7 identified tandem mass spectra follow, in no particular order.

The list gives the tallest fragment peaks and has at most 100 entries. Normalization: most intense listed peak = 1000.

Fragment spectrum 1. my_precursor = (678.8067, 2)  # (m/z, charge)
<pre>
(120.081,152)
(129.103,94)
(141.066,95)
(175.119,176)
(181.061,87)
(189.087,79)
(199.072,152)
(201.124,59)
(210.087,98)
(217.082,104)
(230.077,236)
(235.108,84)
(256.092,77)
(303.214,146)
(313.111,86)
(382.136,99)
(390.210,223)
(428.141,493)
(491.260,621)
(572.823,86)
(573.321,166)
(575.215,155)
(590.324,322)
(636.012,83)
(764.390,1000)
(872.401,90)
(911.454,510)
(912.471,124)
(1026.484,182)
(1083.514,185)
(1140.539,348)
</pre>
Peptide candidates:
  ESGGDFSSVTGGTR, probability 99%
Mods: none | Theoretical neutral mass: 1355.5953 Da | Precursor error: +2.6 ppm | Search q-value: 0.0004
Matched peaks: 764.390: y8, 491.260: y5, 911.454: y9, 428.141: b5-H2O, 1140.539: y12, 590.324: y6, 230.077: int GGD, 390.210: y4, 1083.514: y11, 1026.484: y10, 175.119: y1, 575.215: b6-H2O, 120.081: imm. F, 199.072: b2-H2O, 217.082: b2, 313.111: b4-H2O, 235.108: int FS, 189.087: a2, 256.092: b3-H2O, 201.124: int VT

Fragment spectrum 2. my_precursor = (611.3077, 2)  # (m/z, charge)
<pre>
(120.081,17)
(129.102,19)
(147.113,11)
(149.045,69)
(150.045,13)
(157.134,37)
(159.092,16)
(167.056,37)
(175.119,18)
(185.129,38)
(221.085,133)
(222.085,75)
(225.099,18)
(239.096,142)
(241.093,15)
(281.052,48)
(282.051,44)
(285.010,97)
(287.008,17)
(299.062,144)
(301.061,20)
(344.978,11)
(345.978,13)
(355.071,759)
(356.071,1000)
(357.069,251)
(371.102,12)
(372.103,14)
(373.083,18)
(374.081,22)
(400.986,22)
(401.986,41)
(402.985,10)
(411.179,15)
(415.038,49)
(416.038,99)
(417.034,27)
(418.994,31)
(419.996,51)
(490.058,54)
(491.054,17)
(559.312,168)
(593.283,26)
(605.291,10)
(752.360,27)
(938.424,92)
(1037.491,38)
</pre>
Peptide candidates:
  ALVGEFETAER, probability 90%
Mods: none | Theoretical neutral mass: 1220.6037 Da | Precursor error: -2.3 ppm | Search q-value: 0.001
Matched peaks: 938.424: y8, 1037.491: y9, 185.129: b2, 157.134: a2, 752.360: y6, 175.119: y1, 120.081: imm. F, 605.291: y5

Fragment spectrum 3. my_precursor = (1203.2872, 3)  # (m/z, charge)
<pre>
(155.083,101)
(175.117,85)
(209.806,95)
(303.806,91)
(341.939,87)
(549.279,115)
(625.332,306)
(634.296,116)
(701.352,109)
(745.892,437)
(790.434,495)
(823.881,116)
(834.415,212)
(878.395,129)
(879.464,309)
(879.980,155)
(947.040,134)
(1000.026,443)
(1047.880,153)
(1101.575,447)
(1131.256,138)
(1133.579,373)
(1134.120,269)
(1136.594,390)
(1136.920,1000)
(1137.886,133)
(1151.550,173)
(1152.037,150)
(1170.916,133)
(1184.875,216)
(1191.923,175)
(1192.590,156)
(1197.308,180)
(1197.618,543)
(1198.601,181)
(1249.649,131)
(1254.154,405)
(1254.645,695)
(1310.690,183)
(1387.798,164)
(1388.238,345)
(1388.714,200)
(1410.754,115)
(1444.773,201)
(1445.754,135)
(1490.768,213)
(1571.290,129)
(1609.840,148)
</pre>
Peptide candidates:
  VTPGIHDNPGLPGSPGLPGSPGLPGSPGPHAPPANHVR, probability 90%
Mods: none | Theoretical neutral mass: 3606.8444 Da | Precursor error: -1.3 ppm | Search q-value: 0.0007
Matched peaks: 1254.645: y27^2 isotope, 1197.618: precursor-NH3^3, 790.434: y7, 1101.575: b11, 1000.026: y21^2, 745.892: y15^2, 1254.154: y27^2, 1136.594: b25^2, 879.464: y18^2, 625.332: y12^2, 1490.768: y15, 834.415: b8, 1444.773: y31^2, 1310.690: y28^2, 1197.308: precursor-H2O^3, 1609.840: b17, 1249.649: y12, 634.296: int PGIHDN, 155.083: int PG, 175.117: y1

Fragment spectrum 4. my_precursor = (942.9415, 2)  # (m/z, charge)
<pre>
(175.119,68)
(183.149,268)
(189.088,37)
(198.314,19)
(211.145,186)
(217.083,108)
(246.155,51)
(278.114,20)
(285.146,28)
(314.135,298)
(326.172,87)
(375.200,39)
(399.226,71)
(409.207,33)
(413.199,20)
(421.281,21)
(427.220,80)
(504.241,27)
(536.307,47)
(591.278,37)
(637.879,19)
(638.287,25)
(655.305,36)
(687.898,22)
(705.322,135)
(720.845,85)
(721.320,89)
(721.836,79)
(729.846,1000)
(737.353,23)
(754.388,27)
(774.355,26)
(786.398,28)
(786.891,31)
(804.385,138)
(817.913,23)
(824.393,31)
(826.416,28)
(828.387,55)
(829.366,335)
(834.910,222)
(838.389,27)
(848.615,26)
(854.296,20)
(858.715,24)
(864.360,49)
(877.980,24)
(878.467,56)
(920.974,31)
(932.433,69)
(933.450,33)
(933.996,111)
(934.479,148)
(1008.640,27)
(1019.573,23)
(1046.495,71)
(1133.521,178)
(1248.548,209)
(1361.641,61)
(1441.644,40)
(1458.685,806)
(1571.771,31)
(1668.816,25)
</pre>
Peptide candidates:
  SEPLPLDSNQVNSEEAR, probability 90%
Mods: none | Theoretical neutral mass: 1883.8861 Da | Precursor error: -9.4 ppm | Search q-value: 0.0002
Matched peaks: 729.846: y13^2, 1458.685: y13, 314.135: b3, 183.149: int PL-CO, 834.910: y15^2, 1248.548: y11, 211.145: int PL, 1133.521: y10, 804.385: y7, 705.322: y6, 217.083: b2, 721.320: y13-NH3^2, 326.172: int PLD, 720.845: y13-H2O^2, 427.220: b4, 399.226: a4, 1046.495: y9, 932.433: y8, 175.119: y1, 1361.641: y12, 246.155: y2, 536.307: int PLPLD, 1441.644: y13-NH3, 375.200: y3, 189.088: a2, 591.278: y5, 655.305: int PLDSNQ, 409.207: b4-H2O, 1571.771: y14, 786.398: y14^2, 826.416: y15-NH3^2, 504.241: y4, 1668.816: y15, 421.281: int PLPL

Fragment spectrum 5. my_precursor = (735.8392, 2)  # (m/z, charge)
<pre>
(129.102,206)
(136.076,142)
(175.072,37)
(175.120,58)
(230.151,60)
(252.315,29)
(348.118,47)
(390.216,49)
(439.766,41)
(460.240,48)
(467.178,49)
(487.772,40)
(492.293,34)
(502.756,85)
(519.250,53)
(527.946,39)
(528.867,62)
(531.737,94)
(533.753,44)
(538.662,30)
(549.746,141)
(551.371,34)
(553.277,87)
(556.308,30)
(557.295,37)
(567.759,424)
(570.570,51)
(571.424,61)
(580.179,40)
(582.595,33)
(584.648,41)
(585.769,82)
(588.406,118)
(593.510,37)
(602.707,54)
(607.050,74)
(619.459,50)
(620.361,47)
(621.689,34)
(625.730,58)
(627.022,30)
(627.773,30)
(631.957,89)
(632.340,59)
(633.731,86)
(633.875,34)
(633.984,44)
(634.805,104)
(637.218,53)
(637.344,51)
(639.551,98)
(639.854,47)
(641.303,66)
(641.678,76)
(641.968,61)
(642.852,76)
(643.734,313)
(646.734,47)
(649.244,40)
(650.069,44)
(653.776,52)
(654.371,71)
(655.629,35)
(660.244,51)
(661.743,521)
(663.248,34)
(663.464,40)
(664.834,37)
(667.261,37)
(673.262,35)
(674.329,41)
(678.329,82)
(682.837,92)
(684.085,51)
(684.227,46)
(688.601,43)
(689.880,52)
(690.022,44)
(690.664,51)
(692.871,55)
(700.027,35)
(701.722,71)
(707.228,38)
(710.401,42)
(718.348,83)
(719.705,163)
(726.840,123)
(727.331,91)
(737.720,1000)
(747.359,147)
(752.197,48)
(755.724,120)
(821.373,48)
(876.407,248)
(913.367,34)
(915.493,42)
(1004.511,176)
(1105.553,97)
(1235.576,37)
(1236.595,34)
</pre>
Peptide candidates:
  DSYTKEDLEASGR, probability 99%
Mods: none | Theoretical neutral mass: 1469.6634 Da | Precursor error: +0.3 ppm | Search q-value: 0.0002
Matched peaks: 567.759: b10-H2O^2, 876.407: y8, 1004.511: y9, 747.359: y7, 136.076: imm. Y, 726.840: precursor-H2O^2, 634.805: y11^2, 1105.553: y10, 727.331: precursor-NH3^2, 553.277: y10^2, 502.756: y9^2, 678.329: y12^2, 632.340: y6, 175.120: y1, 519.250: y5, 390.216: y4, 467.178: b4, 348.118: b3-H2O, 175.072: a2

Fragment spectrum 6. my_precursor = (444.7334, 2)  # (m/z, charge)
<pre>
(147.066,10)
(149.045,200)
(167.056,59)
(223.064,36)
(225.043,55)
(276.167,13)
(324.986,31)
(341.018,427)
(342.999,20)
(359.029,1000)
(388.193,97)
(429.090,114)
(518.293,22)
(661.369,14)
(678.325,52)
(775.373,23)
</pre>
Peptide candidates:
  LPC(cam)LETR, probability 90%
Mods: carbamidomethylation on C3 | Theoretical neutral mass: 887.4535 Da | Precursor error: -1.4 ppm | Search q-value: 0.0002
Matched peaks: 388.193: y6^2, 678.325: y5, 775.373: y6, 518.293: y4, 276.167: y2

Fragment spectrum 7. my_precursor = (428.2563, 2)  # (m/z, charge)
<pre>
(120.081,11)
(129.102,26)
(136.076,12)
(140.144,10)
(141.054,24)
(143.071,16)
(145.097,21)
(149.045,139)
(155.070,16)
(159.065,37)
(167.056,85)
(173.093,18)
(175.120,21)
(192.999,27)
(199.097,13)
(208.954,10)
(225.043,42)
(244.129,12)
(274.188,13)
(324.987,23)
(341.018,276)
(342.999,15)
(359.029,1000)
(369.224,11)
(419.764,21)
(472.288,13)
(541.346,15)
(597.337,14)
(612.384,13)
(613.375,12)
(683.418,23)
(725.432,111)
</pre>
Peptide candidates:
  TAAALGPVR, probability 90%
Mods: none | Theoretical neutral mass: 854.4974 Da | Precursor error: +0.8 ppm | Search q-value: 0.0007
Matched peaks: 683.418: y7, 175.120: y1, 145.097: a2, 173.093: b2, 541.346: y5, 612.384: y6, 274.188: y2, 244.129: b3

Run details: Protein digestion was performed with trypsin. The instrument in this experiment was LTQ Orbitrap Elite; ions were fragmented by HCD.